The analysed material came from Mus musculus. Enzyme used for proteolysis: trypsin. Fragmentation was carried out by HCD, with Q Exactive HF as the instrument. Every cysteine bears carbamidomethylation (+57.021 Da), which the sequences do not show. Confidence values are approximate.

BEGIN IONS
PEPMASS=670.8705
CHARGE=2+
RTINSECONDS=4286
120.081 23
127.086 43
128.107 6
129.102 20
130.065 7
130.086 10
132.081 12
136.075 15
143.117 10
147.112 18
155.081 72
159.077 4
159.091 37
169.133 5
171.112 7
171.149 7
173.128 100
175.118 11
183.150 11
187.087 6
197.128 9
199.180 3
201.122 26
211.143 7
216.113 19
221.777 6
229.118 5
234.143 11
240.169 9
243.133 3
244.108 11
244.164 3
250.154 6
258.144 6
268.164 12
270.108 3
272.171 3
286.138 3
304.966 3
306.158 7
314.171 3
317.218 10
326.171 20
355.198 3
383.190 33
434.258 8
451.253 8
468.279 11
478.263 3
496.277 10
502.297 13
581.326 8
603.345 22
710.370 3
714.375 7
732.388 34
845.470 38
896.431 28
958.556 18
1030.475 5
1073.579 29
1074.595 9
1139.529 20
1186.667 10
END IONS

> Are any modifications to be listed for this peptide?
None to report.

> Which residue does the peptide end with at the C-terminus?
Lysine, symbol K.

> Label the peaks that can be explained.
a2 at 127.086, y1-H2O at 129.102, y1-NH3 at 130.086, internal-GL-CO at 143.117, y1 at 147.112, b2 at 155.081, internal-TG at 159.077, internal-GL at 171.112, internal-PL-CO at 183.150, internal-PL at 211.143, internal-LD at 229.118, a3 at 240.169, internal-IE at 243.133, b3-H2O at 250.154, b3 at 268.164, y3 at 317.218, internal-PLD at 326.171, a4 at 355.198, b4 at 383.190, a5 at 468.279, b5-H2O at 478.263, b5 at 496.277, y5 at 502.297, y6 at 603.345, y7-H2O at 714.375, y7 at 732.388, y8 at 845.470, y9 at 958.556, y10 at 1073.579, y11 at 1186.667

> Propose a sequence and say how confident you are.
GPLDLIETGQGLK
Assignment confidence: 99%
Probable second peptide in the scan: SIGWGEEFSLSK (2+, m/z 670.33): b2 at 201.122, y2 at 234.143, b3 at 258.144, y4 at 434.258, y5 at 581.326, y6 at 710.370, y8 at 896.431, y10 at 1139.529